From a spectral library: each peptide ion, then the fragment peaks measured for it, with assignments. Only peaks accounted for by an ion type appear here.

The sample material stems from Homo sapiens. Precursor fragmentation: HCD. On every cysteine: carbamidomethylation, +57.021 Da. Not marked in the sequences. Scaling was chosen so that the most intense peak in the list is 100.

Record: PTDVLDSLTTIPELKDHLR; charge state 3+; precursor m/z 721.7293
171.113   10 "a2"
173.130   1 "internal-SL-CO"
175.120   6 "y1"
181.099   2 "b2-H2O"
187.145   1 "internal-LT-CO"
199.109   9 "b2"
201.125   2 "internal-SL"
215.140   3 "internal-LT"
217.084   2 "internal-TD"
227.104   8 "internal-PE"
288.206   2 "y2"
296.126   11 "b3-H2O"
298.142   4 "internal-TDV-H2O"
314.136   24 "b3"
316.152   7 "internal-TDV"
385.212   16 "a4"
413.202   12 "b4"
425.264   34 "y3"
504.290   14 "y8²⁺"
526.293   3 "b5"
540.292   8 "y4"
641.319   10 "b6"
668.388   7 "y5"
710.341   3 "b7-H2O"
781.467   15 "y6"
875.998   2 "y15²⁺"
910.511   3 "y7"
990.543   3 "y8-NH3"
1007.567   100 "y8"
1120.653   7 "y9"
1221.700   8 "y10"
Conf.: 99%